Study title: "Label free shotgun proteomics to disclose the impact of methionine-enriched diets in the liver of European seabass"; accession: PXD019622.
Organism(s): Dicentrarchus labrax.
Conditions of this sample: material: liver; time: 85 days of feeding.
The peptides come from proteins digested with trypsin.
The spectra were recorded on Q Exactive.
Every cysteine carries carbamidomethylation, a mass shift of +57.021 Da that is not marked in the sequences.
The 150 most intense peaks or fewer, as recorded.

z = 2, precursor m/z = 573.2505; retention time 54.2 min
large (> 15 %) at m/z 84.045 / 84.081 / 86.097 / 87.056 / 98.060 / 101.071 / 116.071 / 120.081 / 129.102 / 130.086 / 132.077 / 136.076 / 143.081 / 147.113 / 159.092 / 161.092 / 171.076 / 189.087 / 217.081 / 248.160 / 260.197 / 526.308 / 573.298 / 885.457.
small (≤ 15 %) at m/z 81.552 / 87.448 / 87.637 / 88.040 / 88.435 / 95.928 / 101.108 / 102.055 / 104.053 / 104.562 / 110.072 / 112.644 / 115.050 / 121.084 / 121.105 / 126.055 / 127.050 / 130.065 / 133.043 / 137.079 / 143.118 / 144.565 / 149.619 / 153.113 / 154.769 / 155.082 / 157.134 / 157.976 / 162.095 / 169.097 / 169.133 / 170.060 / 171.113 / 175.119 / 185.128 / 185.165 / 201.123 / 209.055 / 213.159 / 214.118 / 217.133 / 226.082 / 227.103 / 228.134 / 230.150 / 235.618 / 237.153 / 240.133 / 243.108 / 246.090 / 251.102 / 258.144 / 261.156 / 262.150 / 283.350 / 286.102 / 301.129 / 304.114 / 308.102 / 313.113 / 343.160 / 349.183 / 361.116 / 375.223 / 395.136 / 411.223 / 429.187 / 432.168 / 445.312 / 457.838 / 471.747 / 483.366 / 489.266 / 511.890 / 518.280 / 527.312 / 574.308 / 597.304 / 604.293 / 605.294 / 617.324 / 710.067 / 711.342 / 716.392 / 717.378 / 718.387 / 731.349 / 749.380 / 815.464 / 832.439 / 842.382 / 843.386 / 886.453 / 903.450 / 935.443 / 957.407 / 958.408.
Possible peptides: {"STDMNWYTK": 0.99}
PTMs: none
Molecular formula: C50H72N12O17S
Observed mass: 1144.486 Da
Order taken from the database: S1-T2
Annotation: immonium K-NH3 = 84.081 | immonium N = 87.056 | immonium D = 88.040 | immonium K = 101.108 | immonium M = 104.053 | y1-H2O = 129.102 | y1-NH3 = 130.086 | immonium Y = 136.076 | immonium Y isotope = 137.079 | y1 = 147.113 | immonium W = 159.092 | a2 = 161.092 | a2 isotope = 162.095 | b2-H2O = 171.076 | b2 = 189.087 | y2-H2O = 230.150 | y2 = 248.160 | b3-H2O = 286.102 | b3 = 304.114 | internal-DMN = 361.116 | y3 = 411.223 | internal-MNW = 432.168 | y4 = 597.304 | y5 = 711.342 | y6 = 842.382 | y6 isotope = 843.386 | y7 = 957.407 | y7 isotope = 958.408
Probable co-eluting peptide: NQWIDNVEK (2+), giving b2 = 243.108 | y3 = 375.223 | b3 = 429.187 | y4 = 489.266 | y5 = 604.293 | y6 = 717.378 | y7 = 903.450